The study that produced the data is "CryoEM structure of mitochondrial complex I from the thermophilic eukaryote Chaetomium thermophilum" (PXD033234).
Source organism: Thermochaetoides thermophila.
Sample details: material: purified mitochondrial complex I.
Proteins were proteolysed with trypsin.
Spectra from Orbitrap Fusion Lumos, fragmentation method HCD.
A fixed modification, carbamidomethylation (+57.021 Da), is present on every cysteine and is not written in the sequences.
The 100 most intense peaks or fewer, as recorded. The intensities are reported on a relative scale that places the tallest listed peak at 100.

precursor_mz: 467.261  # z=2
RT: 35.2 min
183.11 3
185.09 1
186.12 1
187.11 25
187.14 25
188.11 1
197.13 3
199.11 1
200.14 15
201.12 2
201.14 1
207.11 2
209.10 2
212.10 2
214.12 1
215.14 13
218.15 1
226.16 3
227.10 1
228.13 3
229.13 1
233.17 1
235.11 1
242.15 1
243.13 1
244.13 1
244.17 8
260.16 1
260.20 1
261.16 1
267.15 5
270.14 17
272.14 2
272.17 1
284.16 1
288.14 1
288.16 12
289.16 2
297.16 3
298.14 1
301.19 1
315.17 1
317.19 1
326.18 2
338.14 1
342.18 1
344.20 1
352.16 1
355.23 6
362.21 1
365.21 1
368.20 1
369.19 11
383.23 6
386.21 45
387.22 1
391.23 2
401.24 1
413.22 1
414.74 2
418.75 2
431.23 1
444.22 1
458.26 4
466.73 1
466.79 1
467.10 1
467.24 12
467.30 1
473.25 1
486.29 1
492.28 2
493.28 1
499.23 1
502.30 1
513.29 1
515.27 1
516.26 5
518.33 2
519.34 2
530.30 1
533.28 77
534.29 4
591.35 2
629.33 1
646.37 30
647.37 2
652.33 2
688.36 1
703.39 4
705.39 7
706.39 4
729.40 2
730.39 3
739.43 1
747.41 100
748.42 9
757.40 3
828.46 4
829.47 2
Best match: SVTLFPNR
Confidence: 0.99
Bonds covered: 4 of 7; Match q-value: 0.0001; Protein: Mucoidy inhibitor-like protein (CTHT_0030960, G0S473); Location: 18-25; Organism: Chaetomium thermophilum; Precursor neutral mass: 932.507 Da; Stretches of unproven order: S1-V2, P6-R8
Identified fragments: 386.21 y3 +PNR, 533.28 y4 +F, 267.15 y4++, 646.37 y5 +L, 747.41 y6 +T, 187.11 b2 +SV, 288.16 b3 +T, 401.24 b4 +L, 272.14 y2-NH3, 368.20 y3-H2O, 369.19 y3-NH3, 515.27 y4-H2O, 516.26 y4-NH3, 729.40 y6-H2O, 730.39 y6-NH3, 365.21 y6-H2O++, 414.74 y7-H2O++, 270.14 b3-H2O, 383.23 b4-H2O, 530.30 b5-H2O, 260.16 a3, 458.26 p-H2O++, 183.11 int. VT-H2O, 187.14 int. TL-CO, 197.13 int. TL-H2O, 201.12 int. VT, 212.10 int. PN, 215.14 int. TL, 233.17 int. LF-CO, 261.16 int. LF, 344.20 int. TLF-H2O, 362.21 int. TLF, 188.11 b2 iso1, 289.16 b3 iso1, 387.22 y3 iso1, 534.29 y4 iso1, 647.37 y5 iso1, 748.42 y6 iso1